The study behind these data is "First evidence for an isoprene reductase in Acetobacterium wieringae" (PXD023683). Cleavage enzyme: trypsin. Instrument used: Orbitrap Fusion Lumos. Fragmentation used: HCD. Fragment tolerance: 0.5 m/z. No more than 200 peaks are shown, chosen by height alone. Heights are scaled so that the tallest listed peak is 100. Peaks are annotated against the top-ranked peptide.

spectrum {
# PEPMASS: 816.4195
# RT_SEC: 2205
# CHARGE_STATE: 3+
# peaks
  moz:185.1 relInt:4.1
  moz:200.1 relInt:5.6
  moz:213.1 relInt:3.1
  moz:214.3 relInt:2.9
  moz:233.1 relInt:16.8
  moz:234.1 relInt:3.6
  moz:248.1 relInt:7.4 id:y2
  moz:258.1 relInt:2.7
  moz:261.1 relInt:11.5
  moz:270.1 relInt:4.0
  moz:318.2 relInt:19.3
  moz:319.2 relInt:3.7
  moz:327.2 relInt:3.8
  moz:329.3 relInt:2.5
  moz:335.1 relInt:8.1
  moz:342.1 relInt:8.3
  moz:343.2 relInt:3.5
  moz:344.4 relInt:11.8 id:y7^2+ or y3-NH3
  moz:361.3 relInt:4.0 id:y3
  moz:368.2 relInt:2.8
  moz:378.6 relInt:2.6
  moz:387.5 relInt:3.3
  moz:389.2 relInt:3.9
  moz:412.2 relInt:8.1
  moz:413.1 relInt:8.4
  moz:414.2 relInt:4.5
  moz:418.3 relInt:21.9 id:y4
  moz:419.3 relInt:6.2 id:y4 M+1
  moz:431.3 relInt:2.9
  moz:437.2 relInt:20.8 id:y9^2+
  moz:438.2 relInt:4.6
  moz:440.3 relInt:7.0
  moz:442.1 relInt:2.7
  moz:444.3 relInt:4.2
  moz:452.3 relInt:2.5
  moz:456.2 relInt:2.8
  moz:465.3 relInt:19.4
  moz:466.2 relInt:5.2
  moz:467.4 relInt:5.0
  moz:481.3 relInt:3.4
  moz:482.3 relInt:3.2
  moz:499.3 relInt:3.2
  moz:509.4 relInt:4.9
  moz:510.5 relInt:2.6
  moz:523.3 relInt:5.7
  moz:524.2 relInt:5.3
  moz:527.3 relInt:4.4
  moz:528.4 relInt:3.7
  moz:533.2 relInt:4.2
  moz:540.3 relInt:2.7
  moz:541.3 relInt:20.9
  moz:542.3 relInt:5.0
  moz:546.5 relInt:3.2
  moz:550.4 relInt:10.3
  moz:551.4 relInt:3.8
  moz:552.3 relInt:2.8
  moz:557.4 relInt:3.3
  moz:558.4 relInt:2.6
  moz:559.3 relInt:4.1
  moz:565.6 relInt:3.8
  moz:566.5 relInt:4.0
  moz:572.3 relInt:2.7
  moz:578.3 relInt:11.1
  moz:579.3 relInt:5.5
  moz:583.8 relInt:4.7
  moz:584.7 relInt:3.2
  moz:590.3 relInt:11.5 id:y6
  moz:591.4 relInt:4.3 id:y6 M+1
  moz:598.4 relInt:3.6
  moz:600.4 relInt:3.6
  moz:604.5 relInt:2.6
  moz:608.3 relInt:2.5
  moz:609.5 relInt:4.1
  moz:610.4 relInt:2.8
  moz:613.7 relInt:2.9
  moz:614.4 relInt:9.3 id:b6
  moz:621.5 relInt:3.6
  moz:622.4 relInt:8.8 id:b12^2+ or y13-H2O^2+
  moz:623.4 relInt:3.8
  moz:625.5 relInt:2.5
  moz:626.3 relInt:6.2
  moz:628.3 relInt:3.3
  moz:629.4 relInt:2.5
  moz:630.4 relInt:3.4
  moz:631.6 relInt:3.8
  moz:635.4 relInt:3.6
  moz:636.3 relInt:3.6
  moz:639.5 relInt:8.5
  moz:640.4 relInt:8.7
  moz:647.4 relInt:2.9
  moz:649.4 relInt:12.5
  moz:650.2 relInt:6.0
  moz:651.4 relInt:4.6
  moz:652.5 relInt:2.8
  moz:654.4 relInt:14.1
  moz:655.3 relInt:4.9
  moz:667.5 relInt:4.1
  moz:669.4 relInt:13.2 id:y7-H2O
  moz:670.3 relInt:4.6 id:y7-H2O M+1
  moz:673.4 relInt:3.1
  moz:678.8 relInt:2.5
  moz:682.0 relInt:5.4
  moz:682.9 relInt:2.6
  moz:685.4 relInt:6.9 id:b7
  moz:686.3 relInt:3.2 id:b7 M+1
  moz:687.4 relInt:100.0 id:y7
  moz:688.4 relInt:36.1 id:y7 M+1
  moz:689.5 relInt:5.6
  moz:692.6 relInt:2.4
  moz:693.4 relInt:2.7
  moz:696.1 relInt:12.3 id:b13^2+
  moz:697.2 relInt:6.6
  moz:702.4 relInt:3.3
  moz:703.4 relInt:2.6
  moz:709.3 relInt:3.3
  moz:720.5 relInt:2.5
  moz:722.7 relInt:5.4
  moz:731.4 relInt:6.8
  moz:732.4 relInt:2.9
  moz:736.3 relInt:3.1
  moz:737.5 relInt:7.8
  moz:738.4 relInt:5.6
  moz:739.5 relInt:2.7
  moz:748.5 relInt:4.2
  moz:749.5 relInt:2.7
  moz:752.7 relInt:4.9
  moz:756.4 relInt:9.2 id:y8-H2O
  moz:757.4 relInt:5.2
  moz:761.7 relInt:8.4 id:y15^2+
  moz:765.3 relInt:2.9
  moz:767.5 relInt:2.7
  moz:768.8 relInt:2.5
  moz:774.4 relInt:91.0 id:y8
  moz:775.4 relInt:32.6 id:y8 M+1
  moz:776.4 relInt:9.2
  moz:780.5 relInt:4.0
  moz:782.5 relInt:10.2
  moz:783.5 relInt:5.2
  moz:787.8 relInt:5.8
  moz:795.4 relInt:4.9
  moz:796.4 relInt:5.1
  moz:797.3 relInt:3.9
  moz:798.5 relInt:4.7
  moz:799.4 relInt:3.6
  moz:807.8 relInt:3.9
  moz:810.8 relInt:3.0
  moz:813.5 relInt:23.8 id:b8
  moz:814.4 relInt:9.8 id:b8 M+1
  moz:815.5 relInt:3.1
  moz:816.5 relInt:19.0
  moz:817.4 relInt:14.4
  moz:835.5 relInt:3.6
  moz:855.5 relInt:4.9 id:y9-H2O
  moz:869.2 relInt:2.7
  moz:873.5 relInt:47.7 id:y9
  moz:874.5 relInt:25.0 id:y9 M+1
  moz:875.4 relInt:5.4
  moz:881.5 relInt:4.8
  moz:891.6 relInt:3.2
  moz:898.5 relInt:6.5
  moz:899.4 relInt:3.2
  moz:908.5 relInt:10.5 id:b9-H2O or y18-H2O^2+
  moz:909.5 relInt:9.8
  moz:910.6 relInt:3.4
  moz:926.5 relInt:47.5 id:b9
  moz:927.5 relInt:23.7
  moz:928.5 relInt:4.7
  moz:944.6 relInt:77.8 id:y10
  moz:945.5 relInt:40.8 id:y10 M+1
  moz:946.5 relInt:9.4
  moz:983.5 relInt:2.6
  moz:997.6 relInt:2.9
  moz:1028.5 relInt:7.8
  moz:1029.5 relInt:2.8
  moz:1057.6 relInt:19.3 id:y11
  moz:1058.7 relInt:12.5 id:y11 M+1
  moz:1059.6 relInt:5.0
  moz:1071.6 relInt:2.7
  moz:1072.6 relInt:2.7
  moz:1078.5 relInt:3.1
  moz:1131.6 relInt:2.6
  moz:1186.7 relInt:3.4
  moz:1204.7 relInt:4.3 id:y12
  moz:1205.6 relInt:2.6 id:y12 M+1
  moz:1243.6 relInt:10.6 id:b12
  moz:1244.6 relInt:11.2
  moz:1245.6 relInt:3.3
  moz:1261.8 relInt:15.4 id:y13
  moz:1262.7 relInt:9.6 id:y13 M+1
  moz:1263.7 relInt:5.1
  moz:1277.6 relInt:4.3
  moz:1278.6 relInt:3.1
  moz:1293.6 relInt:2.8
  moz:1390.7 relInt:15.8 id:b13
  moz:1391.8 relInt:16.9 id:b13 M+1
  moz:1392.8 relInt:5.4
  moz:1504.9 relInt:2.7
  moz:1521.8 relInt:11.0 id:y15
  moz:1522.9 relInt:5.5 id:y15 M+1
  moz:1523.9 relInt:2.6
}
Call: GSKPDEAQIPYGFIAVSPGDGLTK
Est. probability: 99%
Formula: C110H171N27O36
Mass error: -0.5 ppm
Share of listed intensity explained: 51%
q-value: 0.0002
Order not shown by the fragments: G1-E6, P10-Y11, G19-D20, T23-K24